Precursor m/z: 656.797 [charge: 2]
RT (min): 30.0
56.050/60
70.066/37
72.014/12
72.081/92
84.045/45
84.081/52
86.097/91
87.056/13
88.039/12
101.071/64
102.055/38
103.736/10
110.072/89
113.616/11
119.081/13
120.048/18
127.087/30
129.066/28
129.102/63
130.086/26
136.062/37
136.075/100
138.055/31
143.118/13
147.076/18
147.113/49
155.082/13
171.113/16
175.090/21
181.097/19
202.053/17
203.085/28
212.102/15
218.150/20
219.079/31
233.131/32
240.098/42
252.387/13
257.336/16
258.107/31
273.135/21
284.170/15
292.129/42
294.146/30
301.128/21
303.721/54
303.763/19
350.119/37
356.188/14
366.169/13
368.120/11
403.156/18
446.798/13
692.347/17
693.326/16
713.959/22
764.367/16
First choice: EQYQAGGLGDM[Oxidation]K - 0.90
PTMs: oxidation on M11; Formula: C54H85N15O21S; Calculated monoisotopic mass: 1311.5765 Da; Share of listed intensity explained: 40%; Cleavages seen: 5 of 11; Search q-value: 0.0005; Measured neutral mass: 1311.579 Da; Residues the ladder does not order: E1-Q2, Y3-Q4, G6-D10
Assignments:
m/z 147.113: y1 +K
m/z 294.146: y2 +M[Oxidation]
m/z 693.326: y7
m/z 764.367: y8 +A
m/z 258.107: b2 +EQ
m/z 129.102: y1-H2O
m/z 130.086: y1-NH3
m/z 240.098: b2-H2O
m/z 403.156: b3-H2O
m/z 102.055: a1
m/z 84.045: Imm-E-H2O
m/z 84.081: Imm-K-NH3
m/z 86.097: Imm-L/I
m/z 88.039: Imm-D
m/z 101.071: Imm-Q
m/z 136.075: Imm-Y

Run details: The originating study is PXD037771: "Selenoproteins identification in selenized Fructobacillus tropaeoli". The sample was obtained from Fructobacillus tropaeoli. Conditions of this sample: strain: CRL 2034; material: cell-free extract; medium: MRSf; time: 24 h growth; extract: size-exclusion chromatography selenium peak fraction, trypsin digest. Proteolysis: trypsin. Precursors were fragmented using HCD; instrument: Q Exactive HF.